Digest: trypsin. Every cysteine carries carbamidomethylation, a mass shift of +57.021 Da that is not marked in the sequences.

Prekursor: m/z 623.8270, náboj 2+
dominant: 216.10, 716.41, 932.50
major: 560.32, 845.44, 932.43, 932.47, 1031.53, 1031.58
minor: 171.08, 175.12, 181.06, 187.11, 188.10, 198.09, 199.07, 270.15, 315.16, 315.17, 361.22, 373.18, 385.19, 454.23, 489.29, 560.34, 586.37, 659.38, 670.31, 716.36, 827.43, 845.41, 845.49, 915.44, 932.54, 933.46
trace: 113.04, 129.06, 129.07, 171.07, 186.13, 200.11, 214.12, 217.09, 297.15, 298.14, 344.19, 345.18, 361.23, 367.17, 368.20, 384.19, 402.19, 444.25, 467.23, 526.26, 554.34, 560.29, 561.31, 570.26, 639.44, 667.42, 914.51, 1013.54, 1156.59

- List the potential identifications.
  1) TNVSEGVAQSVR (99%)

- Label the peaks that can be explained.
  {"175.12": "y1", "187.11": "int VS", "188.10": "a2", "198.09": "b2-18", "199.07": "b2-17", "216.10": "b2", "217.09": "int SE", "297.15": "b3-18", "298.14": "b3-17", "315.17": "b3", "344.19": "y3-17", "361.22": "y3", "373.18": "int VSEG", "384.19": "b4-18", "402.19": "b4", "489.29": "y4", "560.32": "y5", "570.26": "b6-18", "659.38": "y6", "670.31": "b7-17", "716.41": "y7", "827.43": "y8-18", "845.44": "y8", "915.44": "y9-17", "932.47": "y9", "1013.54": "y10-18", "1031.53": "y10"}